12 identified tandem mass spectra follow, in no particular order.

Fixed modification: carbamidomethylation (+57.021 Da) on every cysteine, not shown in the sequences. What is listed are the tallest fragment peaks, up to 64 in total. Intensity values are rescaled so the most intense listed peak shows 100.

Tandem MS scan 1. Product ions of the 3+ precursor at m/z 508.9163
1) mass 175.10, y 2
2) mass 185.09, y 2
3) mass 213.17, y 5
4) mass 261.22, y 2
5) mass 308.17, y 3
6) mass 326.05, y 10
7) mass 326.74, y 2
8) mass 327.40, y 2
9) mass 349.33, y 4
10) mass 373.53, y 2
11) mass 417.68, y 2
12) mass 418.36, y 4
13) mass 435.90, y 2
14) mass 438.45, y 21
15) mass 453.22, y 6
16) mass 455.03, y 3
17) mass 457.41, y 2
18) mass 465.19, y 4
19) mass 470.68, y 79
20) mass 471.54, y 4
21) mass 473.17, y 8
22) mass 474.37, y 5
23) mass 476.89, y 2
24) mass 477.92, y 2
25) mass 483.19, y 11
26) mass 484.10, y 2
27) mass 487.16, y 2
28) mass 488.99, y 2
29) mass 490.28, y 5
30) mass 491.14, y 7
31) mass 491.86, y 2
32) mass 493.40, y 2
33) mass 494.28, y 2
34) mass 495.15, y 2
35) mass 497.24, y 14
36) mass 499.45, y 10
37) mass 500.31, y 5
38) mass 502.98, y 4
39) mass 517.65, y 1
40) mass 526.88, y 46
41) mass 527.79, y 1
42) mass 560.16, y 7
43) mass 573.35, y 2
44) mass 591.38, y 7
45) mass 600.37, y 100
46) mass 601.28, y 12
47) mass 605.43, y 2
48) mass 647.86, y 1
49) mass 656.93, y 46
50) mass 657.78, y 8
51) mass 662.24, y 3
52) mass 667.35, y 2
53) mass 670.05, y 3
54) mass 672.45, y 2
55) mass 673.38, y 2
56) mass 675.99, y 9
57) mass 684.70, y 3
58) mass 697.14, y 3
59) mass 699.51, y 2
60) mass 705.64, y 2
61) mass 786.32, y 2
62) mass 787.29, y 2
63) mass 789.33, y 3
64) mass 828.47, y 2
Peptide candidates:
  DPIFFAHHGNVDR	confident
Peak identities: {"175.10": "y1", "560.16": "y5", "417.68": "y7++", "453.22": "y8++", "526.88": "y9++", "600.37": "y10++", "656.93": "y11++", "438.45": "y11+++", "470.68": "y12+++", "326.05": "b3", "473.17": "b4", "483.19": "b8++", "675.99": "b12++"}

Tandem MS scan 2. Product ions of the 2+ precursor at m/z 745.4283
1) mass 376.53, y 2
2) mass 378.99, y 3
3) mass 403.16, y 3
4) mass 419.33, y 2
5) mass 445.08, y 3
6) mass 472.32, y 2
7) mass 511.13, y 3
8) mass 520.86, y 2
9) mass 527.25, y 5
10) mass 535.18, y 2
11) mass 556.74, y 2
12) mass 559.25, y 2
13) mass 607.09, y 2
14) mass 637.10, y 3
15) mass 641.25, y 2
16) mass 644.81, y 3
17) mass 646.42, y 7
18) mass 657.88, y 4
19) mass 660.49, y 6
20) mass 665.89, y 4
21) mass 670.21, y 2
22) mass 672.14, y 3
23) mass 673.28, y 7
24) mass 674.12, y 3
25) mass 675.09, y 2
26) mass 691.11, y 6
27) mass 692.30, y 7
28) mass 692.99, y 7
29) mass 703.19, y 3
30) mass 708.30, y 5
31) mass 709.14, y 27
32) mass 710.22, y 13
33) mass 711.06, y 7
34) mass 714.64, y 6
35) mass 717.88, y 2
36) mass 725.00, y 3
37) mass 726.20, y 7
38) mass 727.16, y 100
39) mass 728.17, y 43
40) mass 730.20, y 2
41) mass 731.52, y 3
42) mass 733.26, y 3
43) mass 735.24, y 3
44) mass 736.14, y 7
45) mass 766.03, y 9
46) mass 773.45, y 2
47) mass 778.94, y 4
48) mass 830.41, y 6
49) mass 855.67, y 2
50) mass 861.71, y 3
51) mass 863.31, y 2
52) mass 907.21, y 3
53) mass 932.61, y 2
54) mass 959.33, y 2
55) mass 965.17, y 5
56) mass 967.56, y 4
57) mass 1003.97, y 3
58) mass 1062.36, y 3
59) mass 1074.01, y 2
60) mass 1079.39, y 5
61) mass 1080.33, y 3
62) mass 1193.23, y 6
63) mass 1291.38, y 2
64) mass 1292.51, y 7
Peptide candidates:
  VVVLDTLDEIVFK	probable
Peak identities: {"855.67": "b8"}

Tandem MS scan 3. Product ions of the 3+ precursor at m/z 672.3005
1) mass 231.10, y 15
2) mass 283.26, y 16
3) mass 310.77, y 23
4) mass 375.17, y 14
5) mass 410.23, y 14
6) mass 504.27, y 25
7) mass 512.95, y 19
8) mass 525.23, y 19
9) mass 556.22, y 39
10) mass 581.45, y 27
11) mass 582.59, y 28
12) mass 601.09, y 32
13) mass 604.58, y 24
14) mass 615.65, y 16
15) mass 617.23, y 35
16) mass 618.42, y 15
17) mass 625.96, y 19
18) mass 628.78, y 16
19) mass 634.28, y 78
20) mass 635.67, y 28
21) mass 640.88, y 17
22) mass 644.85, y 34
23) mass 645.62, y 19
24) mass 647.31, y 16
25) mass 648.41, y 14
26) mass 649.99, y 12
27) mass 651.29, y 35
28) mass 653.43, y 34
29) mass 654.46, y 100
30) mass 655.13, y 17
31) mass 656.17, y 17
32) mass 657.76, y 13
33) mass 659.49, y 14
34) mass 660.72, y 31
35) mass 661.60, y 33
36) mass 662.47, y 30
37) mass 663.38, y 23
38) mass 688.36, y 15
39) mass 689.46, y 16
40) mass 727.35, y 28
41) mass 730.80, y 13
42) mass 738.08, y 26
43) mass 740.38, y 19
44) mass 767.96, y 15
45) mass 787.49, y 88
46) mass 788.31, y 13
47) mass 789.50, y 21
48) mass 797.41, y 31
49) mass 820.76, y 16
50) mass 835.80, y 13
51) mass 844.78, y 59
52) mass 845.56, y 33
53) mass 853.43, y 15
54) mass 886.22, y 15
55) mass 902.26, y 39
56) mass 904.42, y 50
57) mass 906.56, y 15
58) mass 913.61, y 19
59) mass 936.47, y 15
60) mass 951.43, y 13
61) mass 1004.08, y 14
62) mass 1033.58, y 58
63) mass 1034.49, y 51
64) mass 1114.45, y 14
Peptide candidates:
  KDTNSCHHMDEVWSLR	probable
Peak identities: {"375.17": "y3", "789.50": "y6", "904.42": "y7", "835.80": "y13++", "556.22": "b9++", "820.76": "b13++", "688.36": "b6-H2O"}

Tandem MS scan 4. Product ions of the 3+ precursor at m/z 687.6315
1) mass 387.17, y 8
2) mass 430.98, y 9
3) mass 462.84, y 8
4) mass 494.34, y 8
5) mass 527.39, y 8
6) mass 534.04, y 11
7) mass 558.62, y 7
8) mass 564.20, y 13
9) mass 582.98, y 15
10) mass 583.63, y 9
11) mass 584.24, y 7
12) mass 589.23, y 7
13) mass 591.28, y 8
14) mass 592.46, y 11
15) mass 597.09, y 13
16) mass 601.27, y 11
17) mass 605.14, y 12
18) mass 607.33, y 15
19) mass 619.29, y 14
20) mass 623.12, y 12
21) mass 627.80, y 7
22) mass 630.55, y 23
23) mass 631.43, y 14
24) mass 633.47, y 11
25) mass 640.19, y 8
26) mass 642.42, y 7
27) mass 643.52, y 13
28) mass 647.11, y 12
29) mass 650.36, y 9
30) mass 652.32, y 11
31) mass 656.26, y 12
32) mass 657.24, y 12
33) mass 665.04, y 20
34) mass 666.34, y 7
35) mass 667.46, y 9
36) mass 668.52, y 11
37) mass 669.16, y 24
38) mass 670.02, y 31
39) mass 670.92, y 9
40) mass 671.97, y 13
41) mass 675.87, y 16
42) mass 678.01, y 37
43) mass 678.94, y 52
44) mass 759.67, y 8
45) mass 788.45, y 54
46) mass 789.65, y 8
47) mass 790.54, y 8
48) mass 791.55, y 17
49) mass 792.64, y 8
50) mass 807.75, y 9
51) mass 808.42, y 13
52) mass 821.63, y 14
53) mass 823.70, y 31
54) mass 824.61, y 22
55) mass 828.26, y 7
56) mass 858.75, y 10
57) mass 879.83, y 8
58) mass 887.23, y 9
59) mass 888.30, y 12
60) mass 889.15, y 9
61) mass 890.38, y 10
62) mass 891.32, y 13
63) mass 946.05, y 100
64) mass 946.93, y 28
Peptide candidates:
  AVDEAGCDWIHVDVM[Oxidation]DGR	probable
Peak identities: {"788.45": "y13++", "823.70": "y14++", "888.30": "y15++", "946.05": "y16++", "627.80": "b11++"}

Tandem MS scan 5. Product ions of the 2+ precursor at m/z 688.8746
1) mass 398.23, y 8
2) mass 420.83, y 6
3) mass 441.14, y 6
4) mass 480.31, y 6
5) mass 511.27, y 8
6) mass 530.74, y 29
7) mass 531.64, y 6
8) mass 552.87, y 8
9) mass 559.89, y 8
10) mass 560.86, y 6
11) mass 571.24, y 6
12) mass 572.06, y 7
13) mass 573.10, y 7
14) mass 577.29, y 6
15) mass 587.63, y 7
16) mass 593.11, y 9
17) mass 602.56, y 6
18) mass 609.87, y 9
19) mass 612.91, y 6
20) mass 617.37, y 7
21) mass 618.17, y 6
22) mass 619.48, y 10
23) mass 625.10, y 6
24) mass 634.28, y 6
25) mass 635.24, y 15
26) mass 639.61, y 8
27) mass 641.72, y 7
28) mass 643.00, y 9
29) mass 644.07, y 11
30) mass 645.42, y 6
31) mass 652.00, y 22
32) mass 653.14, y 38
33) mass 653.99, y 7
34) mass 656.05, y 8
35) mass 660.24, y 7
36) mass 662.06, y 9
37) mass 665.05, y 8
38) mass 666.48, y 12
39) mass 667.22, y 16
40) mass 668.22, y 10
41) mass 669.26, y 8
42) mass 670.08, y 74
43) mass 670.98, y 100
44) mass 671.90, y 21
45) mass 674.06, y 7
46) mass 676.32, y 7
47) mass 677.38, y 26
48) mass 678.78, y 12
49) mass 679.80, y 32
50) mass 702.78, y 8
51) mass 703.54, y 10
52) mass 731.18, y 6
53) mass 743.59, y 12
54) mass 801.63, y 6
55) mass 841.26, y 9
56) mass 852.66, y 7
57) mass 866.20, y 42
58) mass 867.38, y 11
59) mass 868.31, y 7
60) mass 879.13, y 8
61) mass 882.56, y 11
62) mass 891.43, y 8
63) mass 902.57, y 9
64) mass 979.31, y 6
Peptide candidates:
  ANVILPGATYTEK	probable
Peak identities: {"866.20": "y8", "653.14": "y12++", "398.23": "b4", "511.27": "b5", "679.80": "prec-H2O++", "867.38": "y8 M+1"}

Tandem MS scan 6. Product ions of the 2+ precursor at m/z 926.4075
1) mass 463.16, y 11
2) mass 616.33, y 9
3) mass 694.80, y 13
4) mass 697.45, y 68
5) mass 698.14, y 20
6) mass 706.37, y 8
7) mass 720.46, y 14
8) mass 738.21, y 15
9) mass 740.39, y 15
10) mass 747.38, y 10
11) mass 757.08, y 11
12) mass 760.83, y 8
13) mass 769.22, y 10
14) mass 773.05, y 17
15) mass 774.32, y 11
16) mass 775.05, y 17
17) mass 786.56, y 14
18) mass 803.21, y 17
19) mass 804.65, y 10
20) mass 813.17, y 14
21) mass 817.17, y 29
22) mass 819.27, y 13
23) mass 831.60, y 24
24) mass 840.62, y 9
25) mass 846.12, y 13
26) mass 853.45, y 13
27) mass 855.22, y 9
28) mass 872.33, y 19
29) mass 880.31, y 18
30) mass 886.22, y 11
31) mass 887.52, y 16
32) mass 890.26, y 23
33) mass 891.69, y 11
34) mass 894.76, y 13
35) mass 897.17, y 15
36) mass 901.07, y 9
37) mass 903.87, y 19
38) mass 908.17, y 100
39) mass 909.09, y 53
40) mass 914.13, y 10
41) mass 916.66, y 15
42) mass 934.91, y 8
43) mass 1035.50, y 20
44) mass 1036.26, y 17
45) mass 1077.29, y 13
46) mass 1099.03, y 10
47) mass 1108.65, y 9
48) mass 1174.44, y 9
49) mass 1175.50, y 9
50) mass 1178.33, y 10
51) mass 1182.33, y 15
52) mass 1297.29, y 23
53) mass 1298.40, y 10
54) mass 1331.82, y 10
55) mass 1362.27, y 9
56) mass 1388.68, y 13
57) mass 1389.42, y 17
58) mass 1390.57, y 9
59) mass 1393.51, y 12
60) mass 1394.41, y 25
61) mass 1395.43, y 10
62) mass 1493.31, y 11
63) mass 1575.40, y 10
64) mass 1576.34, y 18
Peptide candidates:
  IYDYDFYNDLGNPDK	probable
Peak identities: {"872.33": "y8", "1035.50": "y9", "1182.33": "y10", "1297.29": "y11", "1575.40": "y13", "817.17": "b6", "1493.31": "b12", "855.22": "y8-NH3", "1077.29": "b8-NH3", "1298.40": "y11 M+1"}

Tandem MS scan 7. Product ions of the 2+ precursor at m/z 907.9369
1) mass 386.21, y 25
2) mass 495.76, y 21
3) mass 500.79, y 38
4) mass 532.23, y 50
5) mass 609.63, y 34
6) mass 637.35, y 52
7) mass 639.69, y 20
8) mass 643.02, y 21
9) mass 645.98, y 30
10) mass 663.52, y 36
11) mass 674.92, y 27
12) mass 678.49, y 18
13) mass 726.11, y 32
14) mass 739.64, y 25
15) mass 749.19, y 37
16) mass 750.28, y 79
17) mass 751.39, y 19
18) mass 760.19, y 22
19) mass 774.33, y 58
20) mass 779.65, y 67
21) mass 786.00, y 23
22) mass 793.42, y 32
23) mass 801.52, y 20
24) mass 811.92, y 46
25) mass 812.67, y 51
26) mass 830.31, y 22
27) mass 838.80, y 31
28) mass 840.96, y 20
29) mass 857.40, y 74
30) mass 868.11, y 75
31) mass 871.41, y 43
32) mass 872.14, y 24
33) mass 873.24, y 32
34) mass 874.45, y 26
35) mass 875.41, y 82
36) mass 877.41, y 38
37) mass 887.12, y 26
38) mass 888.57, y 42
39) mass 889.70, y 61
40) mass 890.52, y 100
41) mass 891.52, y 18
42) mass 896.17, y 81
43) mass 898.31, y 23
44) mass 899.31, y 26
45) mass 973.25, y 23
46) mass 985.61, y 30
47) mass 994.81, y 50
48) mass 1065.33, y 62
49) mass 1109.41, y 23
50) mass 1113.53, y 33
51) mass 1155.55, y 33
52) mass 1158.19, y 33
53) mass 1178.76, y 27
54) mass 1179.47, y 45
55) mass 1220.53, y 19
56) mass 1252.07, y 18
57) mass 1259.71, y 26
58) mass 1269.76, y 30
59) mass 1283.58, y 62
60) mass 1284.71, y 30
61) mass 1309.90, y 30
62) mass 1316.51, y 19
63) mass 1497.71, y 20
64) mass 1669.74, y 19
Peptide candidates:
  [Gln->pyro-Glu]-QQFLHIYQNQPCQK	probable
Peak identities: {"532.23": "y4", "774.33": "y6", "1065.33": "y8", "637.35": "b5", "750.28": "b6", "1155.55": "b9", "1283.58": "b10", "751.39": "b6 M+1", "1284.71": "b10 M+1"}

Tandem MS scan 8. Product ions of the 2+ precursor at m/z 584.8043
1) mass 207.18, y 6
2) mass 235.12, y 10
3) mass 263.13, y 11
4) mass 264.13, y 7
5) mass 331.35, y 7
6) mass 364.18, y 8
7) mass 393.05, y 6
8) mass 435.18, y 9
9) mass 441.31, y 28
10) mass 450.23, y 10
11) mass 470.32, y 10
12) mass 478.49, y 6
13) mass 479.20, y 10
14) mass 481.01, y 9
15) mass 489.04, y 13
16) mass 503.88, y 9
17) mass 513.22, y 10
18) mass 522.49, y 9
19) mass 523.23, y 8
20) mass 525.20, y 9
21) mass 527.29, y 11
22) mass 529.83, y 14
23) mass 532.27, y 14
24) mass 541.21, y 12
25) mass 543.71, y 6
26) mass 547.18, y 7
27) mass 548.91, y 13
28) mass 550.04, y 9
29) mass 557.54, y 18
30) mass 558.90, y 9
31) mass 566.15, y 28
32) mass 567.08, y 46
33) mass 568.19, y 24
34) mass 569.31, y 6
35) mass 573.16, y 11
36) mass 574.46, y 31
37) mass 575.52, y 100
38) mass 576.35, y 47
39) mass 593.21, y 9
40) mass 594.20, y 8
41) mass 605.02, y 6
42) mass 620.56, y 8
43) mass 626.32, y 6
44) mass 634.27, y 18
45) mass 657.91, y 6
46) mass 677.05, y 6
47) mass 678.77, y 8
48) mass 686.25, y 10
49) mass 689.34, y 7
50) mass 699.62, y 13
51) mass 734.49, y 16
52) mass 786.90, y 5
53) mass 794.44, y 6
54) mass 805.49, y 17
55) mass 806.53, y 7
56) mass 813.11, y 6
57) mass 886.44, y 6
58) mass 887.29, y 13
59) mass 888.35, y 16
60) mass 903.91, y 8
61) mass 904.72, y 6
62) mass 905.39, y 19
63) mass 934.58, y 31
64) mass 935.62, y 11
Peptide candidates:
  YAEANGLGFVK	confident
Peak identities: {"450.23": "y4", "620.56": "y6", "734.49": "y7", "805.49": "y8", "934.58": "y9", "235.12": "b2", "364.18": "b3", "435.18": "b4", "532.27": "b5-NH3", "905.39": "b9-H2O", "207.18": "a2", "575.52": "prec-H2O++", "806.53": "y8 M+1", "935.62": "y9 M+1"}

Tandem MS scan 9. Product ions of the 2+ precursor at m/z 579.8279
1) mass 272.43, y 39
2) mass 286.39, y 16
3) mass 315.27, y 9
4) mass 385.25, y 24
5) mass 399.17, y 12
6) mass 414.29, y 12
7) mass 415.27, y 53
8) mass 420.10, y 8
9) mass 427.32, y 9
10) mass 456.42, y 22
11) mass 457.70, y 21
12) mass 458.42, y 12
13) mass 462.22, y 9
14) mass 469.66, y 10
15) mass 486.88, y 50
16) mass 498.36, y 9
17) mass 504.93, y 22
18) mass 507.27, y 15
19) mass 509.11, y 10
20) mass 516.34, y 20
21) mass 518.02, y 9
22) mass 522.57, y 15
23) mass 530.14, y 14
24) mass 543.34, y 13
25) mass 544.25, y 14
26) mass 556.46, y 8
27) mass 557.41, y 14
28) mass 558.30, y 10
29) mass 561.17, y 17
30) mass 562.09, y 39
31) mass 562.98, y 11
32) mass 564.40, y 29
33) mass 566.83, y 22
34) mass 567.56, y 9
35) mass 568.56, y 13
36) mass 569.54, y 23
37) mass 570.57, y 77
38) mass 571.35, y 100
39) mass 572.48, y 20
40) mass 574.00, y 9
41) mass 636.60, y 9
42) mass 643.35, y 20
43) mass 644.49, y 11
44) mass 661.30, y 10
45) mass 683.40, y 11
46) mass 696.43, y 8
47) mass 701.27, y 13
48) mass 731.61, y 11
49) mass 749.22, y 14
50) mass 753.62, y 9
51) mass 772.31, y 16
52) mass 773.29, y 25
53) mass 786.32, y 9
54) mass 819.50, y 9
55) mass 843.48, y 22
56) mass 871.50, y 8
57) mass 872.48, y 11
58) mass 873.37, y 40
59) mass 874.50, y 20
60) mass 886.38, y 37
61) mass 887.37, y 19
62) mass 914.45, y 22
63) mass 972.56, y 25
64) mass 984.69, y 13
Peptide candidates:
  SVVTEANGLLR	confident
Peak identities: {"458.42": "y4", "643.35": "y6", "772.31": "y7", "873.37": "y8", "972.56": "y9", "486.88": "y9++", "286.39": "b3", "516.34": "b5", "701.27": "b7", "871.50": "b9", "984.69": "b10", "498.36": "b5-H2O", "683.40": "b7-H2O", "570.57": "prec-H2O++", "644.49": "y6 M+1", "874.50": "y8 M+1"}

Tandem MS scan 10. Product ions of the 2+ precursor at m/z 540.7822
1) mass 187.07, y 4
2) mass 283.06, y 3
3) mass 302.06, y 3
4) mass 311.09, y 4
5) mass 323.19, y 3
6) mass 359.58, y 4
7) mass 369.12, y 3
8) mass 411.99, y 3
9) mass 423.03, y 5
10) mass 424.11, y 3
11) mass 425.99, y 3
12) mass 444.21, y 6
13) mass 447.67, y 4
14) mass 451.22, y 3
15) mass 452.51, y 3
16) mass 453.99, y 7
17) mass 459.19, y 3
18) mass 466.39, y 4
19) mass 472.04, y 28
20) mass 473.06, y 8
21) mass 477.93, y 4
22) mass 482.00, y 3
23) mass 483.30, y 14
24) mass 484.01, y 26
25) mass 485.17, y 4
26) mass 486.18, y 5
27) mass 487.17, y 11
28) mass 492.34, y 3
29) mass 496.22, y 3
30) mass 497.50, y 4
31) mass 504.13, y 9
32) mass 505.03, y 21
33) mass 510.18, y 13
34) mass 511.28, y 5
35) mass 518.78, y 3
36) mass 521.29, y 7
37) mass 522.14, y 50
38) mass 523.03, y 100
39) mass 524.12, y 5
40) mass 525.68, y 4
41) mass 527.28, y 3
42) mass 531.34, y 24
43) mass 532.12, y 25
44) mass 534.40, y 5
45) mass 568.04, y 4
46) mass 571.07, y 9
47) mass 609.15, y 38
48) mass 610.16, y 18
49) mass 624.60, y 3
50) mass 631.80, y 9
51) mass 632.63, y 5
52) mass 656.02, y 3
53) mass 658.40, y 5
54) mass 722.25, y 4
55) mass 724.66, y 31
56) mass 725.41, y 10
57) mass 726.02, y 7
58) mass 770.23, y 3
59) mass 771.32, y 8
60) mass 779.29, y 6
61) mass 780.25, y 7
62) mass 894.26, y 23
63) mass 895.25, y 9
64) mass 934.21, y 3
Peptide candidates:
  DADGIVSYLK	confident
Peak identities: {"423.03": "y3", "510.18": "y4", "609.15": "y5", "722.25": "y6", "779.29": "y7", "894.26": "y8", "483.30": "y9++", "302.06": "b3", "472.04": "b5", "571.07": "b6", "934.21": "b9", "453.99": "b5-H2O", "473.06": "b5 M+1", "511.28": "y4 M+1", "610.16": "y5 M+1", "895.25": "y8 M+1"}

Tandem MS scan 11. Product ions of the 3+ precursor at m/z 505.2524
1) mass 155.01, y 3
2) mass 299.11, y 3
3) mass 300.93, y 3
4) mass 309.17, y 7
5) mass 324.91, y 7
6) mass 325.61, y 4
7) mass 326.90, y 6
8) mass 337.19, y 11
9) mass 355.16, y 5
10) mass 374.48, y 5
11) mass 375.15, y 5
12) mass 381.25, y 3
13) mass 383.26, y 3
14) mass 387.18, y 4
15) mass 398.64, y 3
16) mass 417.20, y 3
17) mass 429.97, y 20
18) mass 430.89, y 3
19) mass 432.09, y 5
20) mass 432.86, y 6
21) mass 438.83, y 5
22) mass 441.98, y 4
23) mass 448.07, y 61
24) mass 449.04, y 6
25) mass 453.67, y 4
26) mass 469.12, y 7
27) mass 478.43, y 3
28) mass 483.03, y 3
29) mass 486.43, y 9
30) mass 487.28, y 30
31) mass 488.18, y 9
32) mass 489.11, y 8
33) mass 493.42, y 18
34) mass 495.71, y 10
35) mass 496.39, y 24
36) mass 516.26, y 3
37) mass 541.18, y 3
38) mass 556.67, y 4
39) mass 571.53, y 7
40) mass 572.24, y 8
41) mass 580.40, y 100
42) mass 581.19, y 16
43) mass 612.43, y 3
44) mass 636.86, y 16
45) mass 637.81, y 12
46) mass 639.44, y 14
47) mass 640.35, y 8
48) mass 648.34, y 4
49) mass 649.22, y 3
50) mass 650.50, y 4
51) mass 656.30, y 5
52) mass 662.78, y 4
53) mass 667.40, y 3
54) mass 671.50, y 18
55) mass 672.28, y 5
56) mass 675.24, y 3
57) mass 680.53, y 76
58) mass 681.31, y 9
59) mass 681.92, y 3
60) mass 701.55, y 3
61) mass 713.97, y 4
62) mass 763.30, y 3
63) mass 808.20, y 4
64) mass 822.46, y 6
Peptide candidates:
  GPSIWDTFAHTPGK	confident
Peak identities: {"429.97": "y8++", "487.28": "y9++", "580.40": "y10++", "636.86": "y11++", "680.53": "y12++", "486.43": "y13+++", "155.01": "b2", "355.16": "b4", "541.18": "b5", "656.30": "b6", "671.50": "y12-H2O++", "448.07": "y12-H2O+++", "337.19": "b4-H2O"}

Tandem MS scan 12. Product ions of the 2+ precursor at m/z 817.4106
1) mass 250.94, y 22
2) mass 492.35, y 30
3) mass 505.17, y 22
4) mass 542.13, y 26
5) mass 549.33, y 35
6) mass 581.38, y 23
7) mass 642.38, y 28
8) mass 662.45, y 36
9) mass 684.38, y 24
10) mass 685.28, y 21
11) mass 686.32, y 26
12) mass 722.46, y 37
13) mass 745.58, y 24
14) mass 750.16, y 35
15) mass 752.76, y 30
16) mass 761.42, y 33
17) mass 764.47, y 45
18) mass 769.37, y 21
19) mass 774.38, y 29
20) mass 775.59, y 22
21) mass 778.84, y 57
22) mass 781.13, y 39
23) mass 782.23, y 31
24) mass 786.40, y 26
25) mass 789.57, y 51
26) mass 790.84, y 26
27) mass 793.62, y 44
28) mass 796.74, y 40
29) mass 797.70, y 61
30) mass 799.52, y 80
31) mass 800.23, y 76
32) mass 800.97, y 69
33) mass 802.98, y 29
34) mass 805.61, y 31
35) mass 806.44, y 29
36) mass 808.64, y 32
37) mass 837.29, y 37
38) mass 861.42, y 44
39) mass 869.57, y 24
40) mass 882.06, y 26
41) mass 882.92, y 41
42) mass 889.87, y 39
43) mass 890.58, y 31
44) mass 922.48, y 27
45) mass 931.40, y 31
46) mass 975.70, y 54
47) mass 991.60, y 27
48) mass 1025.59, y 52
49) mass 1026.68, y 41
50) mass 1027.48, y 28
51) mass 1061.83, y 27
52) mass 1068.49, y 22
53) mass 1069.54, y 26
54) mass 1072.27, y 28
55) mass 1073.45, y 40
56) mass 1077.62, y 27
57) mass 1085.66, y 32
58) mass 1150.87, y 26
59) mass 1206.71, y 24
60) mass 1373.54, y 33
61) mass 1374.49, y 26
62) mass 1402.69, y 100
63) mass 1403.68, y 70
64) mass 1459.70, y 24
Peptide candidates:
  GEEIETDVVLM[Oxidation]AVGR	probable
Peak identities: {"549.33": "y5", "662.45": "y6", "761.42": "y7", "975.70": "y9", "774.38": "b7", "1085.66": "b10", "1402.69": "b13", "1459.70": "b14", "808.64": "prec-H2O++", "1403.68": "b13 M+1"}

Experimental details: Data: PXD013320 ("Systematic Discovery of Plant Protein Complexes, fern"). Biological source: Ceratopteris richardii. Protease for the digest: trypsin. MS instrument: Orbitrap Fusion. Fragments were measured at unit resolution, so match them within 0.5 m/z.